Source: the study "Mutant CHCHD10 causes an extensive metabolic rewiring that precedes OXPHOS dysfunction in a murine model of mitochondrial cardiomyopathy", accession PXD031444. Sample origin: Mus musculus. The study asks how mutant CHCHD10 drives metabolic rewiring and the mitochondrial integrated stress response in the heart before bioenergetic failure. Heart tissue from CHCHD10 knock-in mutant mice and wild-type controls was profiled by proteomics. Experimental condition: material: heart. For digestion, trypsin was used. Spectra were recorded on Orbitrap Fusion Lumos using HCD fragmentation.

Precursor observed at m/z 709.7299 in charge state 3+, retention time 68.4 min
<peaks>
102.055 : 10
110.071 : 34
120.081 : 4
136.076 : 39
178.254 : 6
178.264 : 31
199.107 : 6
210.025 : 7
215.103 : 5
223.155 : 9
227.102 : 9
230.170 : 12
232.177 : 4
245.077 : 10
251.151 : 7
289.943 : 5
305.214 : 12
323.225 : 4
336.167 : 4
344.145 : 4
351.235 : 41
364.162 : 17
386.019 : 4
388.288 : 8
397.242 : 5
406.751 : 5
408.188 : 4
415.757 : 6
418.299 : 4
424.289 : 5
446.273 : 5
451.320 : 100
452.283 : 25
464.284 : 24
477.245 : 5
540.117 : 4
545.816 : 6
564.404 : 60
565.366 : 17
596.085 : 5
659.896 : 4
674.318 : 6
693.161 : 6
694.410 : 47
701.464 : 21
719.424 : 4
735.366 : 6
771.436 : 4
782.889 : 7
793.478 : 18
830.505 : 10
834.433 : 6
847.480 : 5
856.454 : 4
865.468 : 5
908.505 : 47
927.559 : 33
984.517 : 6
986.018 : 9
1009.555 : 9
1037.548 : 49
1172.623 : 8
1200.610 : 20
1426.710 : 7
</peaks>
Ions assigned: {"451.320": "y1", "564.404": "y2", "1037.548": "b6", "694.410": "b3", "908.505": "b5", "351.235": "y3^2", "136.076": "Imm-Y", "110.071": "Imm-H", "927.559": "y5", "452.283": "b1", "464.284": "y5^2", "701.464": "y3", "1200.610": "b7", "793.478": "b4", "565.366": "b2", "364.162": "internal PEH", "305.214": "whole tag", "102.055": "Imm-E", "245.077": "internal DE", "830.505": "y4", "223.155": "internal HI-28", "227.102": "internal PE", "1009.555": "a6", "1172.623": "a7", "1426.710": "b9", "251.151": "internal HI", "199.107": "internal PE-28", "545.816": "y6^2", "415.757": "y4^2", "477.245": "internal PEHI", "215.103": "internal VD", "406.751": "y4-18^2", "424.289": "a1", "120.081": "Imm-F", "344.145": "internal EVD"}
Candidate peptides:
* [TMTpro]-FLEVDEYPEHIK[TMTpro] | 99%
Modified residues: a TMTpro tag on the N-terminus and a TMTpro tag on K12; Molecular formula: C87[13C]14H153N17[15N]4O28; Monoisotopic mass: 2126.1545 Da; Error: +6.3 ppm; Backbone bonds with an ion: 11 of 11; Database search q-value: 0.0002; Source protein: Ubiquitin carboxyl-terminal hydrolase 47 (Usp47, Q8BY87); Protein's organism: Mus musculus